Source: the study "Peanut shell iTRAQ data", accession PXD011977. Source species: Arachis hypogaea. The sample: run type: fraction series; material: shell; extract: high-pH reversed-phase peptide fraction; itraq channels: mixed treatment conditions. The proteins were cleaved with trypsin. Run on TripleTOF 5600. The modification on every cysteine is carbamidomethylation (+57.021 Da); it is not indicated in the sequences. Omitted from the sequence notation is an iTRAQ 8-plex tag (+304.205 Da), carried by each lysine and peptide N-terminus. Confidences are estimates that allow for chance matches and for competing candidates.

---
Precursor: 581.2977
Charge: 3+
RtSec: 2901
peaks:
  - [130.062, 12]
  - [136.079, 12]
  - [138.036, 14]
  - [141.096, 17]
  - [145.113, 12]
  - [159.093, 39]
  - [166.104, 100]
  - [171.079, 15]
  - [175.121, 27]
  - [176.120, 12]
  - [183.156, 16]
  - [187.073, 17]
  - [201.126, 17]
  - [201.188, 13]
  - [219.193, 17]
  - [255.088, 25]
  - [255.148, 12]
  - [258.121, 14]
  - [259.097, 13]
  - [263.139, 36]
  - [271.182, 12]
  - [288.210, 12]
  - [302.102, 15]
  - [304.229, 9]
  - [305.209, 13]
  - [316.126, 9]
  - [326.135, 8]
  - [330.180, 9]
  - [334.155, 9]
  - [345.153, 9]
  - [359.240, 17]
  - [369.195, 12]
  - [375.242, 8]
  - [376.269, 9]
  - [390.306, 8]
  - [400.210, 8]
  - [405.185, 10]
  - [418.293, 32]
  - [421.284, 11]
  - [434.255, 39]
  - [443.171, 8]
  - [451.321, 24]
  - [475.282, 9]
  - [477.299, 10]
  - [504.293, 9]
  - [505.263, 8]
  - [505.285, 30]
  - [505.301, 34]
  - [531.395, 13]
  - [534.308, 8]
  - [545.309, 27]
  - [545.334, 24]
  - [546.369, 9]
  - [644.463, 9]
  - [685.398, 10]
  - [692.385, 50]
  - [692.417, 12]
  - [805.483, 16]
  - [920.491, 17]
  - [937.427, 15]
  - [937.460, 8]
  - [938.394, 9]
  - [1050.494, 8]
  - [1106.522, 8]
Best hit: EAMGEDLFWAIR
Posterior probability: 99%
PTMs: only the fixed ones
Chemical formula: C72[13C]7H120N19[15N]O22S
Precursor error: -5.7 ppm
Order taken from the database: M3-E5, A10-I11
Ions assigned:
692.385	y5
159.093	imm W
434.255	b1
505.285	b2
545.309	y4
175.121	y1
920.491	y7
359.240	y3
805.483	y6
937.427	b6
305.209	cleaved tag
477.299	a2
1050.494	b7